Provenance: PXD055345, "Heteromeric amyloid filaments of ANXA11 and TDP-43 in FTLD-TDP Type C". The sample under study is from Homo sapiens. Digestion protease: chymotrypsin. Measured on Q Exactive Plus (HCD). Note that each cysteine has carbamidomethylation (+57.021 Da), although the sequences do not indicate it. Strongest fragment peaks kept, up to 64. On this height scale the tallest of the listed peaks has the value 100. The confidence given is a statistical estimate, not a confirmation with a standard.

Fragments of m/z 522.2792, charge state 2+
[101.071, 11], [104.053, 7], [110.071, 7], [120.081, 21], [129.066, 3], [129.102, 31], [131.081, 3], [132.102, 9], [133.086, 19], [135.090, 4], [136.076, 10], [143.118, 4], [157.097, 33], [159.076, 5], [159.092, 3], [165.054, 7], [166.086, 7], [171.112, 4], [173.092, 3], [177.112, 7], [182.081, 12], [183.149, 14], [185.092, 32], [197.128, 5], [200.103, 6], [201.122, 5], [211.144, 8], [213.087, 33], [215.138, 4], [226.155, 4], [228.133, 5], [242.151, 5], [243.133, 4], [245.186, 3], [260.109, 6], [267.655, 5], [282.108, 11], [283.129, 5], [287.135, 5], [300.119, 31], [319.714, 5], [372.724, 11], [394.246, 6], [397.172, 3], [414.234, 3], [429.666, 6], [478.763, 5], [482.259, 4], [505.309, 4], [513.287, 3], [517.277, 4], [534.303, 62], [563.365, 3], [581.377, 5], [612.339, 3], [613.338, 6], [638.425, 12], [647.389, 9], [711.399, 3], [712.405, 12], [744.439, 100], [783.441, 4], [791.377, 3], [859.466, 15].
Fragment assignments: immonium Y (136.076) | a2 (157.097) | y1 (182.081) | internal PL-CO (183.149) | b2 (185.092) | internal PV (197.128) | internal PL (211.144) | internal PD (213.087) | y4 2+ (267.655) | b3-H2O (282.108) | b3 (300.119) | y6 2+ (372.724) | b4 (397.172) | y8 2+ (478.763) | y4-NH3 (517.277) | y4 (534.303) | internal PLPVR (563.365) | y5 (647.389) | y6 (744.439) | y7 (859.466)
Peptide matches:
  SPDPLPVRY - 99%
Modified residues: none
Elemental formula: C48H74N12O14
Precursor error: -0.9 ppm
Matched intensity: 59%
Backbone bonds with an ion: 6 of 8
Taxon: Homo sapiens
Observed mass: 1042.544 Da
Stretches of unproven order: P6-R8